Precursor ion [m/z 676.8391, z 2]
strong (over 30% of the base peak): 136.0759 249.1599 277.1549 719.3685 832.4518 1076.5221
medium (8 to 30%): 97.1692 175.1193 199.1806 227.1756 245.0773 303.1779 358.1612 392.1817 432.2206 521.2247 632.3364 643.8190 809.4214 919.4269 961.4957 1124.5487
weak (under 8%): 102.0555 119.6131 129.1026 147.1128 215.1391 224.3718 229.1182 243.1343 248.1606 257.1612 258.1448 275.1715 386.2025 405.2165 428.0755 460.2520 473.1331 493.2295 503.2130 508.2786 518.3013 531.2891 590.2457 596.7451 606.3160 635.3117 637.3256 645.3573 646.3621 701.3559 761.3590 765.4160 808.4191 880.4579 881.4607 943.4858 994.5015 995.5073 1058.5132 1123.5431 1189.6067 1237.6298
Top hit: YLDEISTVEQR, 99%
Calculated monoisotopic mass: 1351.6620 Da | Explained intensity: 73% | Cleavages seen: 10 of 10 | From protein: Short stop, isoform H (shot, A1Z9J3) | Protein positions: 5419-5429 | Taxon: Drosophila melanogaster | Neutral mass: 1351.664 Da | Residues the ladder does not order: none
Annotated peaks: {"102.0555": "Imm-E", "136.0759": "Imm-Y", "175.1193": "y1", "215.1391": "EI-28 internal", "229.1182": "LD internal", "243.1343": "EI internal", "245.0773": "DE internal", "249.1599": "a2", "277.1549": "b2", "303.1779": "y2", "358.1612": "LDE internal", "392.1817": "b3", "432.2206": "y3", "493.2295": "a4", "503.2130": "b4-18", "521.2247": "b4", "531.2891": "y4", "632.3364": "y5", "701.3559": "y6-18", "719.3685": "y6", "832.4518": "y7", "943.4858": "y8-18", "961.4957": "y8", "1058.5132": "y9-18", "1076.5221": "y9", "1189.6067": "y10"}

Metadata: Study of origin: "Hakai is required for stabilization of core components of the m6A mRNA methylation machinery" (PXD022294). Derived from Drosophila melanogaster. Sample details: strain: S2R+; material: cells; genotype: control knockdown (lacZ dsRNA). Enzyme used for proteolysis: trypsin. The instrument in this experiment was Q Exactive Plus; ions were fragmented by HCD.